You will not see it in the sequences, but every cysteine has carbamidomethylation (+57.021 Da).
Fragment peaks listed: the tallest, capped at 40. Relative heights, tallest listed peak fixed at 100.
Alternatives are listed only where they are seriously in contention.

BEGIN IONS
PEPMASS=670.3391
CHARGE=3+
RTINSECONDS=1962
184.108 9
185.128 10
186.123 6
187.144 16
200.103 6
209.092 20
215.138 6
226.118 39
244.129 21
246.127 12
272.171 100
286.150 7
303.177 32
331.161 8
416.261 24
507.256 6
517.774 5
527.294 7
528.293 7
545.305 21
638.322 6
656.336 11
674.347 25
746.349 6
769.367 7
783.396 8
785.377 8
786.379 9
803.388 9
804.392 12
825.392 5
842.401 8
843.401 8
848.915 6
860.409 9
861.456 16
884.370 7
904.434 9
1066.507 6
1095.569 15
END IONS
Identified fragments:
185.128	b2
783.396	y14(2+)
848.915	y15(2+)
861.456	y8
904.434	y16-17(2+)
1095.569	y10
Possible peptides:
1) LAQMNVQEPHPGLANAYR, fairly high
Modified residues: none; Monoisotopic mass: 2007.9949 Da; Bond coverage: 5 of 17; Residues the ladder does not order: L1-A2, N5-E8, P9-H10, P11-R18

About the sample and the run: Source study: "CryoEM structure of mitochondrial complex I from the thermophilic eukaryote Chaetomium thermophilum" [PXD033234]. This sample is of Thermochaetoides thermophila origin. Experimental condition: material: purified mitochondrial complex I. Digestion: trypsin. Fragmentation was carried out by HCD, with Orbitrap Fusion Lumos as the instrument.